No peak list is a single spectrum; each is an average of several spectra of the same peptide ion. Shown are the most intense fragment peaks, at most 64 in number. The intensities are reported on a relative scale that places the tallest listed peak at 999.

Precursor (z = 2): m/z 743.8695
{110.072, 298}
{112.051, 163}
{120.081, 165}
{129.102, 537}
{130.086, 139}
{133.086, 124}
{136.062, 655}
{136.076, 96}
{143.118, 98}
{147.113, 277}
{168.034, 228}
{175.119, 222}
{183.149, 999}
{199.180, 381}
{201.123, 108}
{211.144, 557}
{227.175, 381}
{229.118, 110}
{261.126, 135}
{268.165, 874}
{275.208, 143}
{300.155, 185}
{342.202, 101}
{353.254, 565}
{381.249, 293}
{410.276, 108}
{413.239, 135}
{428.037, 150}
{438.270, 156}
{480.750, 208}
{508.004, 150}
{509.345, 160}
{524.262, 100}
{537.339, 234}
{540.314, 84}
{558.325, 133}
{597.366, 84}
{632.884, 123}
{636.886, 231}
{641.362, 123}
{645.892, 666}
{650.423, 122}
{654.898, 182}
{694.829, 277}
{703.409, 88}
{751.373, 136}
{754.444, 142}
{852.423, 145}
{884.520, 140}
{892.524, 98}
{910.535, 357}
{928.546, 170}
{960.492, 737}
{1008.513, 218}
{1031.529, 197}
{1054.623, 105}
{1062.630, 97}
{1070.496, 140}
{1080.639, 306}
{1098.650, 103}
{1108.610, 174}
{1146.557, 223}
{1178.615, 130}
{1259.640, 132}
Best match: PLGIGVLT(ph)T(ph)AEKK, very high
Mods: phosphorylation on T8 and phosphorylation on T9
Protein's organism: Escherichia coli
Stretches of unproven order: P1-L2, T8-E11
Explained peaks: 147.11: y1 | 275.21: y2 | 211.14: b2 | 268.17: b3 | 381.25: b4 | 438.27: b5 | 537.34: b6 | 650.42: b7 | 129.10: y1-H2O | 130.09: y1-NH3 | 558.33: y5-H3PO4 | 852.42: y7-H3PO4 | 1008.51: y9-H3PO4 | 1178.62: y11-H3PO4 | 183.15: a2 | 353.25: a4 | 410.28: a5 | 509.35: a6

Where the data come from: The analysed material came from Escherichia coli. Fragmentation was carried out by HCD.